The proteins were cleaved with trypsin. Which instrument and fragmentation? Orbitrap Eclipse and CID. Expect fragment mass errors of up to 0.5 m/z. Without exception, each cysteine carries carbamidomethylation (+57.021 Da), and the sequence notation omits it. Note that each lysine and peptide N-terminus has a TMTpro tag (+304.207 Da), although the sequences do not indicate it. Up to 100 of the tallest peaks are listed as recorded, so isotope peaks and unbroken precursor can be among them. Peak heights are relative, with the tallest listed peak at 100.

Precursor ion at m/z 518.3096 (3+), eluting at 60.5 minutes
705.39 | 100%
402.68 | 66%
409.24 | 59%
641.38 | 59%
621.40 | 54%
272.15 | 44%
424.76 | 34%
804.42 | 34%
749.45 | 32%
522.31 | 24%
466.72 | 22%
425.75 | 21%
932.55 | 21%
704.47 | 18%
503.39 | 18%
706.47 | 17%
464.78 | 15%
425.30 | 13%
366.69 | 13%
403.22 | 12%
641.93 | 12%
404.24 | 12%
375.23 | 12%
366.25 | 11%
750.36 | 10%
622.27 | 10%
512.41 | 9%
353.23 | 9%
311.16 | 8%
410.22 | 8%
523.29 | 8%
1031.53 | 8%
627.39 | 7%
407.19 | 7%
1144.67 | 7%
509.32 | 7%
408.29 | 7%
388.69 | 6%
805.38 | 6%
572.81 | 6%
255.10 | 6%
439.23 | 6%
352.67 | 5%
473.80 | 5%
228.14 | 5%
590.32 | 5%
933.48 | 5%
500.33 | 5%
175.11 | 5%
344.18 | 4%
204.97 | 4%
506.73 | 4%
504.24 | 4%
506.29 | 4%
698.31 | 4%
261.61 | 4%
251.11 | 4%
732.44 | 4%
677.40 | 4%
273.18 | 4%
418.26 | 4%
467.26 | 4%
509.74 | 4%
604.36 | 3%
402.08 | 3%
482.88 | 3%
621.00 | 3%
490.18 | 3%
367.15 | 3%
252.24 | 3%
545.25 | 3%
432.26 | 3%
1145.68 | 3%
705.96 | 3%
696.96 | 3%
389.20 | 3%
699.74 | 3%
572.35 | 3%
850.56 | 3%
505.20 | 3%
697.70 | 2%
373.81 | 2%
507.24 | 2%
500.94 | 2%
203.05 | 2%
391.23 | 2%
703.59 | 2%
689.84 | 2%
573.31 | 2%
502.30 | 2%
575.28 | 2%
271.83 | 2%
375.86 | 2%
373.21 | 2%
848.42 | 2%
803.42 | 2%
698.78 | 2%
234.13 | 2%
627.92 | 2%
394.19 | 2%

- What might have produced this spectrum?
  {"VVSDVQVLHPR": "99%"}

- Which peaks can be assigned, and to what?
  y1 = 175.11; y2 = 272.15; y3 = 409.24; y4 = 522.31; y5 = 621.40; y5 2+ = 311.16; y6 = 749.45; y6 2+ = 375.23; y7 = 848.42; y7 2+ = 424.76; b2 = 503.39; b3 = 590.32; b4 = 705.39; b4 2+ = 353.23; b5 = 804.42; b5 2+ = 402.68; b6 = 932.55; b6 2+ = 466.72; b7 = 1031.53; b8 = 1144.67; b8 2+ = 572.81; b9 2+ = 641.38; y2-NH3 = 255.10; y3-H2O = 391.23; b3-H2O = 572.35; y6-NH3 2+ or y6-H2O 2+ = 366.69; precursor-H2O 3+ = 512.41; y3 M+1 = 410.22; b2 M+1 = 504.24; y4 M+1 = 523.29; y5 M+1 = 622.27; y6 M+1 = 750.36; b5 M+1 = 805.38; b6 M+1 = 933.48; b8 M+1 = 1145.68

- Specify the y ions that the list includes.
  y1, y2, y3, y4, y5, y6 and y7.